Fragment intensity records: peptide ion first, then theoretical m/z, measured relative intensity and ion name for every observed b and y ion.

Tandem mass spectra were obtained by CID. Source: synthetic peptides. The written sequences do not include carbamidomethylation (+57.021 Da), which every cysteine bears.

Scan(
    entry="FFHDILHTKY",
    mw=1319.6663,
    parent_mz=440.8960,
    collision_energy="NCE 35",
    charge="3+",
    peak_list=[
    (182.081, 45, "y1"),
    (206.116, 1, "y3²⁺"),
    (274.645, 63, "y4²⁺"),
    (295.144, 86, "b2"),
    (310.176, 22, "y2"),
    (330.661, 9, "b5²⁺"),
    (331.187, 21, "y5²⁺"),
    (387.729, 123, "y6²⁺"),
    (411.224, 56, "y3"),
    (432.203, 146, "b3"),
    (445.243, 5, "y7²⁺"),
    (455.732, 40, "b7²⁺"),
    (506.256, 19, "b8²⁺"),
    (513.772, 1000, "y8²⁺"),
    (547.230, 69, "b4"),
    (548.283, 100, "y4"),
    (570.303, 100, "b9²⁺"),
    (587.306, 182, "y9²⁺"),
    (660.314, 30, "b5"),
    (661.367, 29, "y5"),
    (773.398, 22, "b6"),
    (774.451, 21, "y6"),
    (889.478, 17, "y7"),
    (910.457, 3, "b7"),
    (1011.505, 1, "b8")
]
)

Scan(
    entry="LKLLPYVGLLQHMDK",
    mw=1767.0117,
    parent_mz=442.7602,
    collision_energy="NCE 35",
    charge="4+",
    peak_list=[
    (131.574, 2, "y2²⁺"),
    (147.113, 8, "y1"),
    (177.418, 1, "y4³⁺"),
    (178.139, 1, "b3²⁺"),
    (197.094, 8, "y3²⁺"),
    (242.186, 17, "b2"),
    (262.140, 8, "y2"),
    (265.623, 4, "y4²⁺"),
    (283.207, 30, "b5²⁺"),
    (295.493, 6, "y7³⁺"),
    (314.501, 25, "y8³⁺"),
    (347.523, 330, "y9³⁺"),
    (355.270, 56, "b3"),
    (364.739, 139, "b6²⁺"),
    (386.195, 71, "y6²⁺"),
    (393.180, 14, "y3"),
    (414.273, 468, "b7²⁺"),
    (434.229, 354, "y11³⁺"),
    (442.784, 1, "b8²⁺"),
    (459.287, 4, "b12³⁺"),
    (468.354, 50, "b4"),
    (471.247, 1000, "y8²⁺"),
    (471.923, 831, "y12³⁺"),
    (499.326, 18, "b9²⁺"),
    (509.618, 35, "y13³⁺"),
    (520.781, 755, "y9²⁺"),
    (530.239, 26, "y4"),
    (541.309, 18, "b14³⁺"),
    (552.316, 41, "y14³⁺"),
    (555.868, 13, "b10²⁺"),
    (565.407, 34, "b5"),
    (602.313, 143, "y10²⁺"),
    (650.840, 85, "y11²⁺"),
    (658.298, 27, "y5"),
    (688.427, 3, "b12²⁺"),
    (707.382, 1, "y12²⁺"),
    (728.471, 171, "b6"),
    (763.924, 1, "y13²⁺"),
    (771.382, 20, "y6"),
    (827.539, 9, "b7"),
    (884.466, 4, "y7"),
    (884.560, 4, "b8"),
    (941.487, 1, "y8"),
    (997.644, 1, "b9"),
    (1040.556, 1, "y9"),
    (1110.729, 1, "b10")
]
)

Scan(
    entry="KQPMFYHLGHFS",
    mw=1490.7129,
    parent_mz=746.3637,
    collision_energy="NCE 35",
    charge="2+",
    peak_list=[
    (253.118, 15, "y2"),
    (257.161, 62, "b2"),
    (349.174, 5, "y6²⁺"),
    (354.214, 6, "b3"),
    (390.177, 37, "y3"),
    (398.197, 7, "b6²⁺"),
    (447.199, 49, "y4"),
    (485.254, 25, "b4"),
    (504.240, 8, "y8²⁺"),
    (523.268, 6, "b8²⁺"),
    (560.283, 56, "y5"),
    (569.761, 23, "y9²⁺"),
    (618.287, 135, "y10²⁺"),
    (620.308, 258, "b10²⁺"),
    (632.323, 38, "b5"),
    (682.316, 97, "y11²⁺"),
    (693.842, 1000, "b11²⁺"),
    (697.342, 103, "y6"),
    (795.386, 41, "b6"),
    (860.405, 101, "y7"),
    (932.445, 70, "b7"),
    (1007.473, 62, "y8"),
    (1045.529, 90, "b8"),
    (1102.550, 45, "b9"),
    (1138.514, 25, "y9"),
    (1235.567, 985, "y10"),
    (1239.609, 18, "b10"),
    (1363.625, 22, "y11"),
    (1386.678, 2, "b11")
]
)

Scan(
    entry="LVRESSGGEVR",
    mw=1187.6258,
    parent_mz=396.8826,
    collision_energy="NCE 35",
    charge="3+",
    peak_list=[
    (175.119, 40, "y1"),
    (185.134, 187, "b3²⁺"),
    (202.119, 7, "y3²⁺"),
    (213.160, 109, "b2"),
    (230.629, 51, "y4²⁺"),
    (259.140, 191, "y5²⁺"),
    (274.187, 293, "y2"),
    (293.171, 64, "b5²⁺"),
    (302.656, 130, "y6²⁺"),
    (336.687, 104, "b6²⁺"),
    (346.172, 11, "y7²⁺"),
    (365.198, 51, "b7²⁺"),
    (369.261, 23, "b3"),
    (403.230, 98, "y3"),
    (458.230, 72, "b9²⁺"),
    (460.251, 239, "y4"),
    (488.744, 1000, "y9²⁺"),
    (498.303, 35, "b4"),
    (507.764, 6, "b10²⁺"),
    (517.273, 449, "y5"),
    (538.278, 340, "y10²⁺"),
    (585.336, 102, "b5"),
    (604.305, 73, "y6"),
    (672.367, 145, "b6"),
    (691.337, 3, "y7"),
    (729.389, 38, "b7"),
    (786.410, 7, "b8"),
    (915.453, 5, "b9")
]
)

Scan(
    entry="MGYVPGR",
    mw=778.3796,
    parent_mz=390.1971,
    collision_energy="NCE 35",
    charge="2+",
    peak_list=[
    (175.119, 24, "y1"),
    (189.069, 183, "b2"),
    (214.634, 3, "y4²⁺"),
    (232.140, 42, "y2"),
    (296.166, 70, "y5²⁺"),
    (329.193, 1000, "y3"),
    (352.133, 427, "b3"),
    (428.262, 483, "y4"),
    (451.201, 365, "b4"),
    (548.254, 10, "b5"),
    (591.325, 456, "y5"),
    (605.275, 6, "b6"),
    (648.346, 667, "y6")
]
)

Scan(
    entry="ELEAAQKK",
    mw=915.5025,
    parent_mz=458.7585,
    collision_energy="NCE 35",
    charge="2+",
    peak_list=[
    (147.113, 151, "y1"),
    (243.134, 190, "b2"),
    (273.174, 128, "y5²⁺"),
    (275.208, 114, "y2"),
    (337.695, 174, "y6²⁺"),
    (372.177, 121, "b3"),
    (385.706, 116, "b7²⁺"),
    (394.237, 492, "y7²⁺"),
    (403.266, 209, "y3"),
    (443.214, 300, "b4"),
    (474.303, 361, "y4"),
    (514.251, 119, "b5"),
    (545.341, 1000, "y5"),
    (642.309, 105, "b6"),
    (674.383, 929, "y6"),
    (770.404, 158, "b7"),
    (787.467, 21, "y7")
]
)

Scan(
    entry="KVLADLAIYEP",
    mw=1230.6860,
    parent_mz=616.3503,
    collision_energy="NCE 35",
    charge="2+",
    peak_list=[
    (228.171, 18, "b2"),
    (245.113, 55, "y2"),
    (264.163, 10, "b5²⁺"),
    (341.255, 21, "b3"),
    (356.224, 3, "b7²⁺"),
    (408.177, 113, "y3"),
    (412.292, 45, "b4"),
    (494.297, 91, "b9²⁺"),
    (521.261, 82, "y4"),
    (527.319, 47, "b5"),
    (558.819, 436, "b10²⁺"),
    (592.298, 66, "y5"),
    (640.403, 66, "b6"),
    (705.382, 50, "y6"),
    (711.440, 142, "b7"),
    (820.409, 25, "y7"),
    (824.524, 435, "b8"),
    (891.446, 18, "y8"),
    (987.587, 362, "b9"),
    (1004.530, 42, "y9"),
    (1103.598, 4, "y10"),
    (1116.630, 1000, "b10")
]
)

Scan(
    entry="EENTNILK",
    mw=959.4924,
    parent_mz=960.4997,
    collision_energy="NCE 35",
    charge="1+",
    peak_list=[
    (373.135, 310, "b3"),
    (373.281, 310, "y3"),
    (474.183, 88, "b4"),
    (487.324, 355, "y4"),
    (588.226, 533, "b5"),
    (588.372, 533, "y5"),
    (701.310, 937, "b6"),
    (702.414, 1000, "y6"),
    (814.394, 502, "b7"),
    (831.457, 351, "y7")
]
)

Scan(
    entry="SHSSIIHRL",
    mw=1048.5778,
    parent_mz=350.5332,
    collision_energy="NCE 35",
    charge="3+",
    peak_list=[
    (113.053, 1, "b2²⁺"),
    (132.102, 44, "y1"),
    (156.569, 26, "b3²⁺"),
    (200.085, 4, "b4²⁺"),
    (213.135, 182, "y3²⁺"),
    (225.098, 369, "b2"),
    (256.627, 8, "b5²⁺"),
    (269.677, 294, "y4²⁺"),
    (288.203, 134, "y2"),
    (312.130, 113, "b3"),
    (313.169, 319, "b6²⁺"),
    (326.219, 78, "y5²⁺"),
    (369.735, 66, "y6²⁺"),
    (399.162, 65, "b4"),
    (413.251, 659, "y7²⁺"),
    (425.262, 1000, "y3"),
    (459.749, 250, "b8²⁺"),
    (481.780, 29, "y8²⁺"),
    (512.246, 344, "b5"),
    (538.346, 232, "y4"),
    (625.330, 39, "b6"),
    (651.430, 13, "y5"),
    (738.462, 1, "y6"),
    (825.494, 1, "y7")
]
)

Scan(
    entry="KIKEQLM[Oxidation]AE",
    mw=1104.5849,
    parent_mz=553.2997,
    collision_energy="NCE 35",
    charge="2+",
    peak_list=[
    (219.098, 484, "y2"),
    (242.186, 267, "b2"),
    (250.166, 5, "b4²⁺"),
    (314.195, 20, "b5²⁺"),
    (366.133, 390, "y3"),
    (370.281, 279, "b3"),
    (444.255, 442, "b7²⁺"),
    (479.773, 1000, "b8²⁺"),
    (489.252, 207, "y8²⁺"),
    (499.324, 356, "b4"),
    (607.276, 175, "y5"),
    (627.382, 342, "b5"),
    (736.318, 175, "y6"),
    (740.466, 791, "b6"),
    (864.413, 786, "y7"),
    (887.502, 546, "b7"),
    (958.539, 135, "b8"),
    (977.497, 700, "y8")
]
)

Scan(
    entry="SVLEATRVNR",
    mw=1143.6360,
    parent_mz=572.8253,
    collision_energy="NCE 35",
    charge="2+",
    peak_list=[
    (175.119, 212, "y1"),
    (187.108, 215, "b2"),
    (289.162, 111, "y2"),
    (300.192, 137, "b3"),
    (323.193, 43, "y5²⁺"),
    (358.712, 1000, "y6²⁺"),
    (379.214, 8, "b7²⁺"),
    (388.230, 301, "y3"),
    (423.233, 139, "y7²⁺"),
    (429.234, 81, "b4"),
    (479.775, 494, "y8²⁺"),
    (485.769, 26, "b9²⁺"),
    (500.271, 37, "b5"),
    (529.309, 94, "y9²⁺"),
    (544.331, 61, "y4"),
    (601.319, 43, "b6"),
    (645.379, 53, "y5"),
    (716.416, 94, "y6"),
    (757.420, 207, "b7"),
    (845.459, 65, "y7"),
    (856.489, 125, "b8"),
    (958.543, 69, "y8"),
    (970.532, 680, "b9")
]
)

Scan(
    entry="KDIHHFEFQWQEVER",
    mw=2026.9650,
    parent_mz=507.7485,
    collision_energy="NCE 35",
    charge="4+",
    peak_list=[
    (175.119, 38, "y1"),
    (179.110, 1, "b3²⁺"),
    (202.119, 10, "y3²⁺"),
    (211.115, 7, "b5³⁺"),
    (244.129, 4, "b2"),
    (247.640, 1, "b4²⁺"),
    (260.138, 2, "b6³⁺"),
    (266.640, 21, "y4²⁺"),
    (303.152, 2, "b7³⁺"),
    (304.162, 106, "y2"),
    (316.169, 34, "b5²⁺"),
    (330.669, 91, "y5²⁺"),
    (357.213, 2, "b3"),
    (389.703, 7, "b6²⁺"),
    (394.861, 109, "b9³⁺"),
    (403.230, 359, "y3"),
    (423.709, 165, "y6²⁺"),
    (454.225, 23, "b7²⁺"),
    (487.738, 1, "y7²⁺"),
    (494.272, 141, "b4"),
    (499.574, 525, "b11³⁺"),
    (512.241, 1, "y11³⁺"),
    (527.759, 63, "b8²⁺"),
    (532.273, 1000, "y4"),
    (561.272, 7, "y8²⁺"),
    (575.611, 94, "b13³⁺"),
    (591.788, 695, "b9²⁺"),
    (595.622, 5, "y13³⁺"),
    (618.625, 33, "b14³⁺"),
    (631.331, 10, "b5"),
    (633.964, 22, "y14³⁺"),
    (660.331, 244, "y5"),
    (684.828, 585, "b10²⁺"),
    (699.328, 3, "y10²⁺"),
    (748.857, 147, "b11²⁺"),
    (778.399, 2, "b6"),
    (813.378, 108, "b12²⁺"),
    (846.410, 34, "y6"),
    (862.913, 2, "b13²⁺"),
    (892.929, 1, "y13²⁺"),
    (907.442, 2, "b7"),
    (927.434, 1, "b14²⁺"),
    (1054.510, 2, "b8"),
    (1121.537, 1, "y8"),
    (1182.569, 1, "b9")
]
)

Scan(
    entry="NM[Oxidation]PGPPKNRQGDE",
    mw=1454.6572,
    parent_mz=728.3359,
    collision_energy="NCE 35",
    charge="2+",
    peak_list=[
    (262.086, 31, "b2"),
    (263.087, 4, "y2"),
    (320.109, 1, "y3"),
    (359.138, 1, "b3"),
    (416.160, 12, "b4"),
    (423.707, 1, "y7²⁺"),
    (448.167, 4, "y4"),
    (504.756, 3, "b9²⁺"),
    (513.213, 5, "b5"),
    (520.760, 69, "y9²⁺"),
    (549.270, 10, "y10²⁺"),
    (568.785, 14, "b10²⁺"),
    (597.797, 1000, "y11²⁺"),
    (604.269, 25, "y5"),
    (654.809, 284, "b12²⁺"),
    (671.314, 43, "y12²⁺"),
    (718.311, 18, "y6"),
    (738.360, 2, "b7"),
    (846.406, 3, "y7"),
    (852.403, 4, "b8"),
    (943.459, 19, "y8"),
    (1008.504, 10, "b9"),
    (1040.512, 77, "y9"),
    (1097.533, 27, "y10"),
    (1194.586, 199, "y11"),
    (1308.611, 1, "b12")
]
)